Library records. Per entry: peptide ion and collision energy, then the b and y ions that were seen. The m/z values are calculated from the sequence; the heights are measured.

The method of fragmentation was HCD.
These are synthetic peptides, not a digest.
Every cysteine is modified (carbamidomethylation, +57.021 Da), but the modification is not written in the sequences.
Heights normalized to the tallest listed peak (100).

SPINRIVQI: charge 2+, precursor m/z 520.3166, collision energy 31
```
132.102: 24 [y1];
185.092: 36 [b2];
260.160: 22 [y2];
284.664: 18 [b5++];
298.176: 8 [b3];
341.206: 17 [b6++];
359.229: 3 [y3];
390.740: 12 [b7++];
412.219: 2 [b4];
454.769: 17 [b8++];
476.801: 18 [y8++];
568.320: 39 [b5];
628.414: 9 [y5];
681.404: 46 [b6];
742.457: 78 [y6];
780.473: 100 [b7];
855.541: 78 [y7];
908.531: 33 [b8];
952.594: 8 [y8]
```

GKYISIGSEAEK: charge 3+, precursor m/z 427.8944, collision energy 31
```
147.113: 28 [y1];
186.124: 26 [b2];
275.155: 1 [b5++];
276.155: 11 [y2];
282.137: 6 [y5++];
310.648: 1 [y6++];
347.193: 29 [y3];
349.187: 10 [b3];
462.271: 7 [b4];
476.235: 18 [y4];
549.303: 30 [b5];
563.267: 20 [y5];
620.289: 100 [y6];
662.387: 3 [b6];
719.409: 2 [b7];
733.373: 9 [y7];
820.405: 16 [y8]
```

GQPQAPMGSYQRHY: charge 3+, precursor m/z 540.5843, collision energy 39
```
182.081: 61 [y1];
186.087: 68 [b2];
238.124: 4 [y3++];
283.140: 3 [b3];
302.154: 2 [y4++];
319.140: 27 [y2];
383.685: 3 [y5++];
427.201: 6 [y6++];
455.712: 13 [y7++];
475.241: 18 [y3];
521.232: 23 [y8++];
569.759: 67 [y9++];
603.300: 25 [y4];
605.277: 20 [y10++];
669.306: 3 [y11++];
766.363: 20 [y5];
767.350: 9 [b8];
853.395: 20 [y6];
910.417: 74 [y7];
1041.457: 47 [y8];
1138.510: 100 [y9];
1209.547: 38 [y10];
1337.606: 5 [y11]
```

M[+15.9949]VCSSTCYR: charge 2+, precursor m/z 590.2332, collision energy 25
```
175.119: 3 [y1];
247.111: 30 [b2];
338.182: 4 [y2];
407.142: 18 [b3];
467.181: 12 [y7++];
494.174: 3 [b4];
498.213: 7 [y3];
516.716: 2 [y8++];
599.261: 11 [y4];
686.293: 16 [y5];
773.325: 41 [y6];
933.355: 100 [y7];
1032.424: 8 [y8]
```

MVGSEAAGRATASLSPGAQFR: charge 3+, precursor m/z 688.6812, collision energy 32
```
175.119: 8 [y1];
231.116: 14 [b2];
288.138: 2 [b3];
338.182: 14 [y6++];
375.170: 2 [b4];
381.698: 3 [y7++];
465.727: 1 [b10++];
578.305: 6 [y5];
675.357: 28 [y6];
709.879: 5 [y14++];
745.397: 10 [y15++];
762.389: 15 [y7];
780.916: 17 [y16++];
845.437: 12 [y17++];
875.473: 4 [y8];
888.953: 6 [y18++];
917.464: 100 [y19++];
930.446: 1 [b10];
962.505: 5 [y9];
966.998: 11 [y20++];
1031.494: 1 [b11];
1033.542: 3 [y10];
1134.590: 2 [y11];
1189.563: 3 [b13];
1205.627: 2 [y12]
```

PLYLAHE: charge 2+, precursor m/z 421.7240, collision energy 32
```
148.060: 4 [y1];
211.144: 30 [b2];
285.119: 100 [y2];
348.197: 5 [b6++];
356.156: 47 [y3];
374.207: 14 [b3];
469.241: 19 [y4];
487.292: 6 [b4];
558.329: 5 [b5];
632.304: 47 [y5];
745.388: 25 [y6]
```

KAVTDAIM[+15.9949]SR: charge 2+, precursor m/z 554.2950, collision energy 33
```
175.119: 8 [y1];
200.139: 31 [b2];
262.151: 6 [y2];
299.208: 37 [b3];
400.255: 9 [b4];
405.195: 3 [y7++];
409.186: 9 [y3];
454.729: 3 [y8++];
515.282: 15 [b5];
586.320: 6 [b6];
593.308: 43 [y5];
699.404: 5 [b7];
708.334: 42 [y6];
809.382: 100 [y7];
908.451: 82 [y8];
979.488: 71 [y9]
```

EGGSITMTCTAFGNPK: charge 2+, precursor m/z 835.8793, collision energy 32
```
147.113: 8 [y1];
187.071: 3 [b2];
244.093: 9 [b3];
244.166: 39 [y2];
331.125: 27 [b4];
358.208: 13 [y3];
415.230: 30 [y4];
444.209: 2 [b5];
545.257: 8 [b6];
562.298: 24 [y5];
633.336: 21 [y6];
734.383: 21 [y7];
894.414: 37 [y8];
995.461: 74 [y9];
1126.502: 69 [y10];
1227.550: 100 [y11];
1340.634: 13 [y12]
```

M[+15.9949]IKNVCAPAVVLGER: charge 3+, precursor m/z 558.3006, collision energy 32
```
175.119: 13 [y1];
261.127: 4 [b2];
301.670: 3 [b5++];
304.162: 1 [y2];
361.183: 29 [y3];
381.685: 11 [b6++];
389.222: 2 [b3];
417.204: 13 [b7++];
420.751: 41 [y8++];
456.269: 2 [y9++];
465.730: 9 [b8++];
474.267: 41 [y4];
501.249: 12 [b9++];
503.265: 4 [b4];
550.783: 4 [b10++];
573.336: 51 [y5];
602.333: 16 [b5];
672.404: 54 [y6];
743.441: 33 [y7];
762.364: 8 [b6];
833.401: 32 [b7];
840.494: 100 [y8];
911.531: 9 [y9];
1001.491: 8 [b9];
1100.559: 3 [b10]
```

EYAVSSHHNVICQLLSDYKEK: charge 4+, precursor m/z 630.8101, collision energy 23
```
293.113: 10 [b2];
364.150: 5 [b3];
385.190: 10 [y6++];
441.732: 10 [y7++];
567.314: 5 [y4];
582.966: 14 [y14+++];
642.319: 10 [y10++];
657.663: 14 [y16+++];
682.341: 10 [y5];
686.674: 100 [y17+++];
699.317: 14 [b12++];
719.697: 38 [y18+++];
743.376: 90 [y19+++];
763.346: 19 [b13++];
769.373: 62 [y6];
819.888: 14 [b14++];
882.457: 33 [y7]
```